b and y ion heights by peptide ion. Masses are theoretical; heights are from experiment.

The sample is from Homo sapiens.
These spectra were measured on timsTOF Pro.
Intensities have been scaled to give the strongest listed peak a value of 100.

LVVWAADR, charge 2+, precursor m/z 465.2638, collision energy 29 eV
213.160, 50.98 b2
290.146, 41.26 y2
361.183, 50.98 y3
432.220, 84.96 y4
498.307, 19.42 b4
618.299, 100.00 y5
717.368, 89.79 y6
816.436, 38.35 y7

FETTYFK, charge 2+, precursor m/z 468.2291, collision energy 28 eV
277.118, 65.14 b2
294.181, 57.23 y2
457.245, 41.46 y3
558.292, 75.63 y4
642.277, 66.46 b5
659.340, 64.45 y5
788.383, 100.00 y6

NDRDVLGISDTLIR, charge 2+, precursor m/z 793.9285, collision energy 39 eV
386.178, 39.99 b3
401.287, 87.70 y3
501.205, 18.46 b4
502.335, 100.00 y4
704.394, 67.68 y6
713.358, 36.91 b6
770.379, 36.91 b7
817.478, 33.84 y7
874.499, 82.32 y8
883.463, 48.46 b8
987.583, 39.99 y9
1085.522, 38.45 b10
1086.652, 26.93 y10
1201.679, 60.01 y11
1299.654, 70.02 b12

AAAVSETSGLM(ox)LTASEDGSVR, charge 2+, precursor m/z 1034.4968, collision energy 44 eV
533.268, 71.44 y5
820.380, 19.38 y8
921.427, 100.00 y9
1034.482, 46.95 b11
1034.511, 97.95 y10
1406.683, 96.92 b15

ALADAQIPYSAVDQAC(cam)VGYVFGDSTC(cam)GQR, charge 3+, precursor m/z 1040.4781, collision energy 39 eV
412.172, 32.13 y7++
514.217, 100.00 y9++
570.288, 48.49 b6
621.277, 55.18 y5
645.283, 49.71 y11++
683.372, 63.04 b7
708.309, 55.76 y6
780.425, 33.94 b8
823.336, 47.27 y7
880.358, 27.88 y8
943.488, 26.05 b9
1027.426, 44.24 y9
1030.520, 33.33 b10
1045.457, 68.51 y19++
1126.495, 43.04 y10
1170.505, 52.10 y21++
1200.626, 33.33 b12
1219.031, 72.12 y22++
1275.573, 41.82 y23++
1289.558, 5.45 y11
1346.579, 30.91 y12
1445.648, 12.73 y13

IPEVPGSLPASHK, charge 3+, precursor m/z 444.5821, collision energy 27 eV
340.187, 68.12 b3
371.204, 100.00 y3
439.255, 86.23 b4
442.241, 68.95 y4
539.294, 70.70 y5
593.317, 68.95 b12++
593.329, 86.23 b6
680.361, 44.82 b7
893.484, 81.05 y9

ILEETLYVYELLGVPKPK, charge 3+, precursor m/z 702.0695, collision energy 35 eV
227.175, 66.41 b2
469.313, 81.15 y4
568.382, 16.39 y5
586.308, 84.42 b5
625.403, 100.00 y6
738.487, 40.99 y7
810.474, 63.13 y14++
851.571, 72.95 y8
862.456, 64.75 b7
931.021, 76.22 b16++
939.517, 40.99 y16++
980.614, 8.20 y9
996.059, 82.76 y17++
1143.677, 67.24 y10
1242.746, 45.90 y11

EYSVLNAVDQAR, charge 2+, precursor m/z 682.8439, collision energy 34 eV
374.215, 30.47 y3
380.145, 18.54 b3
489.242, 18.10 y4
588.310, 17.88 y5
592.298, 19.42 b5
659.347, 11.26 y6
773.390, 100.00 y7
777.378, 6.40 b7
876.446, 2.65 b8
886.474, 44.36 y8
985.543, 20.31 y9
1072.575, 16.77 y10

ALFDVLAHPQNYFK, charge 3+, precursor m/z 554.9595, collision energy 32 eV
434.240, 39.67 b8++
571.287, 7.44 y4
699.346, 82.67 y5
739.875, 87.60 y12++
796.399, 100.00 y6
933.458, 55.37 y7
1004.495, 18.18 y8
1117.579, 8.26 y9